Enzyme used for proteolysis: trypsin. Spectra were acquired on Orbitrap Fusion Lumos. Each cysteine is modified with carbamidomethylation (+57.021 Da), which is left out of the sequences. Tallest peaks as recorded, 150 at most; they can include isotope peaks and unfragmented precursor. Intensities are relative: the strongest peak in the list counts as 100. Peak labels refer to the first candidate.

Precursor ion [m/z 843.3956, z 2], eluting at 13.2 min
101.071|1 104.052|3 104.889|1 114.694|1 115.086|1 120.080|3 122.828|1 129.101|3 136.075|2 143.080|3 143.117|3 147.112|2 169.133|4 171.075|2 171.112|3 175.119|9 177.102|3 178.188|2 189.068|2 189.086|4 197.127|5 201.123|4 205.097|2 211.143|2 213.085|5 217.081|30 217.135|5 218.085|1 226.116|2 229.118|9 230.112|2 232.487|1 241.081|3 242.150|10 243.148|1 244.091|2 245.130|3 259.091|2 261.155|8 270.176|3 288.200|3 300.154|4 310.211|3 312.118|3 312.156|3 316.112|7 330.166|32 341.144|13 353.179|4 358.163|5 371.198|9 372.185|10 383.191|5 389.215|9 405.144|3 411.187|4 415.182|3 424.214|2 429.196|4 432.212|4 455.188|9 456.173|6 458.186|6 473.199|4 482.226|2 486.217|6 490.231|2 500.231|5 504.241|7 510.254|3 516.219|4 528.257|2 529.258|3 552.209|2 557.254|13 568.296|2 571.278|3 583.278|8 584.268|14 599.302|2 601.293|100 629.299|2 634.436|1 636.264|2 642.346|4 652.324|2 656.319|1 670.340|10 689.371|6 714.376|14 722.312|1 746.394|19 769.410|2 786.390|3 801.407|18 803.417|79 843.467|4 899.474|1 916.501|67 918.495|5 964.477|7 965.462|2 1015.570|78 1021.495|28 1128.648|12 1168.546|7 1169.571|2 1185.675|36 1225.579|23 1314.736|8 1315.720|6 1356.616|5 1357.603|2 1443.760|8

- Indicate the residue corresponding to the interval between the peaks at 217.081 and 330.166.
  The gap comes to 113.085. The residue that fits is leucine or isoleucine (L/I), residue mass 113.084.

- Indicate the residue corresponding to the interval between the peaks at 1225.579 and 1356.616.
  Observed difference: 131.037. Matching residue: methionine (M). Residue mass: 131.040.

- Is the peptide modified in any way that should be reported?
  None.

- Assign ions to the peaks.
  147.112  y1
261.155  y2
389.215  y3
504.241  y4
601.293  y5
714.376  y6
801.407  y7
964.477  y8
1021.495  y9
1168.546  y10
1225.579  y11
1356.616  y12
217.081  b2
330.166  b3
722.312  b7
129.101  y1-H2O
372.185  y3-NH3
583.278  y5-H2O
584.268  y5-NH3
312.156  b3-H2O
189.086  a2
341.144  internal PDQ
455.188  internal PDQN
101.071  immonium Q
104.052  immonium M
120.080  immonium F
136.075  immonium Y
218.085  b2 13C

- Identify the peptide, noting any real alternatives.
  TDLMGFGYSLPDQNK (secure, 99%)

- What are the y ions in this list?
  y1, y2, y3, y4, y5, y6, y7, y8, y9, y10, y11 and y12.